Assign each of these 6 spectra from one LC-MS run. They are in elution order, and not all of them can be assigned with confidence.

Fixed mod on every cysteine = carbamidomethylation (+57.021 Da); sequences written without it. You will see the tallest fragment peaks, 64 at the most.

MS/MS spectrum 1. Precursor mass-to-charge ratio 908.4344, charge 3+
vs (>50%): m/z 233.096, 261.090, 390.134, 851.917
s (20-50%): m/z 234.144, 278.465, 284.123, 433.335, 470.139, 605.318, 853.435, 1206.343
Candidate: MEEFKDQLPADECNKLK[Acetyl]EEISK [speculative]; or MEEFKDQLPADECNK[Acetyl]LKEEISK [speculative]
Assigned peaks (top candidate): a2 233.096 | y2 234.144 | b2 261.090 | internal PAD 284.123 | b3 390.134 | y5 605.318 | y14++ 851.917

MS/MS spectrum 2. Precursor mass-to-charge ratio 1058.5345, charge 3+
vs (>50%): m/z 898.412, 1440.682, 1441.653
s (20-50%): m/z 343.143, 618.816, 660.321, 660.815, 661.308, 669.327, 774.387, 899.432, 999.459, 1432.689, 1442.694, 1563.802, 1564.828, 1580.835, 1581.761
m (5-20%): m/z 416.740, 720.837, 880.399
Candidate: ALSDHHIYLEGTLLK[Acetyl]PNMVTPGHACTQK [good]
Theoretical neutral mass: 3172.5798 Da
Protein's organism: Homo sapiens
Assigned peaks: internal PNM 343.143 | b11++ 618.816 | b12-H2O++ 660.321 | b6 661.308 | b12++ 669.327 | y13++ 720.837 | b7 774.387 | y8-H2O 880.399 | y8 898.412 | y9 999.459 | y13 1440.682 | y25-H2O++ 1442.694 | b14 1563.802

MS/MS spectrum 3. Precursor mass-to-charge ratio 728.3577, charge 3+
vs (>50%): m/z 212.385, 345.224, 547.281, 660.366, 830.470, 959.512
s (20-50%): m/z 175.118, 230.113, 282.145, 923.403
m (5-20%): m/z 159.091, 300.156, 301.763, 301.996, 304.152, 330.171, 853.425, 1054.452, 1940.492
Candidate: WLHNEDQMAVEK[Acetyl]LSDGIR [good]
Theoretical neutral mass: 2182.0477 Da
Protein's organism: Homo sapiens
Assigned peaks: immonium W 159.091 | y1 175.118 | internal EK[Acetyl]-H2O 282.145 | internal EK[Acetyl] 300.156 | y3 345.224 | y5 547.281 | y6 660.366 | y7 830.470 | b7 923.403 | y8 959.512 | b8 1054.452

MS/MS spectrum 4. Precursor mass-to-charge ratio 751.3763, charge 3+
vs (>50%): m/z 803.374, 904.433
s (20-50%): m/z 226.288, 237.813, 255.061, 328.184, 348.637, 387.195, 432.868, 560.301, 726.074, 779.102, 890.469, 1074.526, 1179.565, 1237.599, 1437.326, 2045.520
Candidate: VTDDLVCLVYK[Acetyl]TDQAQDVK [good]
Theoretical neutral mass: 2251.1042 Da
Protein's organism: Homo sapiens
Assigned peaks: internal DLV 328.184 | y5 560.301 | y8 904.433 | y10 1237.599

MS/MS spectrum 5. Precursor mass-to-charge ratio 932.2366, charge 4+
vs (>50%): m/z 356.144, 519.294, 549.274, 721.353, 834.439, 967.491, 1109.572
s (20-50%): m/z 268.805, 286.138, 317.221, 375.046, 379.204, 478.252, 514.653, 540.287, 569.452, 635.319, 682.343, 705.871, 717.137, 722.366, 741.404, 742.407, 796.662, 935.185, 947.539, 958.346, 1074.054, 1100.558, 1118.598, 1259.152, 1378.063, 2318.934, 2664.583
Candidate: QSKPVTTPEEIAQVATISANGDKEIGNIISDAMK[Acetyl]K [good]
Theoretical neutral mass: 3724.9193 Da
Protein's organism: Homo sapiens
Assigned peaks: y2 317.221 | internal PEE 356.144 | y4 519.294 | b10++ 549.274 | y6 721.353 | b7 742.407 | y7 834.439 | y8 947.539 | y20++ 1074.054 | y10-H2O 1100.558 | y21++ 1109.572 | y10 1118.598

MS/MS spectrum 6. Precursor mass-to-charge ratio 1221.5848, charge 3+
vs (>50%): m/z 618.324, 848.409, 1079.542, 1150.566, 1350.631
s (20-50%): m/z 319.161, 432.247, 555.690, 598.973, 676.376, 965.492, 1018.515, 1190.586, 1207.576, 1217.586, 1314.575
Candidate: HTGPGILSMANAGPNTNGSQFFICTAK[Acetyl]TEWLDGK [good]
Theoretical neutral mass: 3661.7294 Da
Protein's organism: Homo sapiens
Assigned peaks: y3 319.161 | y4 432.247 | y5 618.324 | b7 676.376 | y7 848.409 | b10 965.492 | y8 1018.515 | b11 1079.542 | b12 1150.566 | y10 1190.586 | b13 1207.576 | y11 1350.631

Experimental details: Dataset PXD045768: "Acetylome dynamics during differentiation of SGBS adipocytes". Sample species: Homo sapiens. Experimental condition: strain: SGBS; material: differentiating adipocytes (cells); treatment: adipogenic differentiation; extract: acetyl-lysine immunoaffinity enriched peptides. Enzyme used for proteolysis: trypsin. Recorded on Q Exactive HF.